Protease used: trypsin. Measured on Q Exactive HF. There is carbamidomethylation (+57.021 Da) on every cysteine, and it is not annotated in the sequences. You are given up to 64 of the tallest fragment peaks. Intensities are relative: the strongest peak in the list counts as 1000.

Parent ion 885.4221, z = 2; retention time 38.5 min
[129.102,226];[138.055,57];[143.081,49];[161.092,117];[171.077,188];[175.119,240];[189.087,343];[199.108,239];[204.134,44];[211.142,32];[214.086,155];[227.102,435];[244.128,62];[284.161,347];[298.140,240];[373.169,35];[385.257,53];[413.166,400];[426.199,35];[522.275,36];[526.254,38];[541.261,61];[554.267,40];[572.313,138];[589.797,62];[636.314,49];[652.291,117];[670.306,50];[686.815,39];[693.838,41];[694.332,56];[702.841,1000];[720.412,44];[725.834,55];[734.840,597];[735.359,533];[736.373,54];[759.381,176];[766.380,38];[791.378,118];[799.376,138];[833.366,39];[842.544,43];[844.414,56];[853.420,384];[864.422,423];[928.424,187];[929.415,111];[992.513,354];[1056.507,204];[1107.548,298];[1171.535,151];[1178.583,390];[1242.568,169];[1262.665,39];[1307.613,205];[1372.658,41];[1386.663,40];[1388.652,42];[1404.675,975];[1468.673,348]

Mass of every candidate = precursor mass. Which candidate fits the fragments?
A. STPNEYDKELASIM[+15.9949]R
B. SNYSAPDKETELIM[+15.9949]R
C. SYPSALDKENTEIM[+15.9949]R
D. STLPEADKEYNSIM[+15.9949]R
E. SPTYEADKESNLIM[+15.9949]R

The answer is D, STLPEADKEYNSIM[+15.9949]R. How many b and y ions does each candidate match? 4 for A, 1 for B, 1 for C, 12 for D and 1 for E.

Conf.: confident
Assigned peaks: y(1)+ +R = 175.119 | y(4)+ +SIM[+15.9949] = 522.275 | y(5)+ +N = 636.314 | y(6)+ +Y = 799.376 | y(7)+ +E = 928.424 | y(8)+ +K = 1056.507 | y(9)+ +D = 1171.535 | y(10)+ +A = 1242.568 | y(12)+ +PE = 1468.673 | y(12)++ = 734.840 | y(13)++ +L = 791.378 | b(2)+ +ST = 189.087 | y(5)-CH4SO+ = 572.313 | y(7)-CH4SO+ = 864.422 | y(8)-CH4SO+ = 992.513 | y(9)-CH4SO+ = 1107.548 | y(10)-CH4SO+ = 1178.583 | y(12)-CH4SO+ = 1404.675 | y(12)-CH4SO++ = 702.841 | y(12)-H2O++ = 725.834 | y(13)-CH4SO++ = 759.381 | b(2)-H2O+ = 171.077 | b(3)-H2O+ = 284.161 | a(2)+ = 161.092 | prec-CH4SO++ = 853.420 | internal PEA = 298.140 | internal DKE = 373.169 | internal PEAD = 413.166 | internal PEADK = 541.261 | internal PEADKE = 670.306